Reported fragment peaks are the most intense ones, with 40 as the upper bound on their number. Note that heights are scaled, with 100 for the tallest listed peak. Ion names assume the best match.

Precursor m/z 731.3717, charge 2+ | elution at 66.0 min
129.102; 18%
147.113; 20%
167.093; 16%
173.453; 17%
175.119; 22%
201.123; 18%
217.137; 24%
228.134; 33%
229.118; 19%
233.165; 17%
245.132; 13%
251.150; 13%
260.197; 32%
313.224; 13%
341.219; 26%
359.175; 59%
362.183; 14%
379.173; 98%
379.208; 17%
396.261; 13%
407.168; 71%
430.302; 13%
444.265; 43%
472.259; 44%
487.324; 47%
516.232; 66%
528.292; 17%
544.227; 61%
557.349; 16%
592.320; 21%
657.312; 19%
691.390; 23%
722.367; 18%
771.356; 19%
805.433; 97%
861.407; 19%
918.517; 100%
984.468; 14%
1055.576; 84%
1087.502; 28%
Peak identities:
175.119,y1
379.208,y3
592.320,y5
691.390,y6
805.433,y7
918.517,y8
1055.576,y9
528.292,y9(2+)
407.168,b4
544.227,b5
657.312,b6
771.356,b7
984.468,b9
362.183,y3-NH3
379.173,a4
516.232,a5
722.367,prec-H2O(2+)
228.134,LN internal
251.150,HL internal
Top hit: [-17.0265]-QTGHHLNVNVFGR
Posterior probability: 99%
Other contenders: none close
PTMs: cyclisation to pyroglutamate on the N-terminus
Chemical formula: C64H96N22O18
Calculated monoisotopic mass: 1460.7273 Da
Precursor error: +1.1 ppm
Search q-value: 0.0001
Observed mass: 1460.729 Da

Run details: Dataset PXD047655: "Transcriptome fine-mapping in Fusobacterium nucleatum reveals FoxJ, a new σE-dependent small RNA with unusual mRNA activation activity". The sample was sourced from Fusobacterium nucleatum subsp. nucleatum ATCC 23726. Proteolytic enzyme: trypsin. Recorded with HCD fragmentation (instrument: Orbitrap Fusion).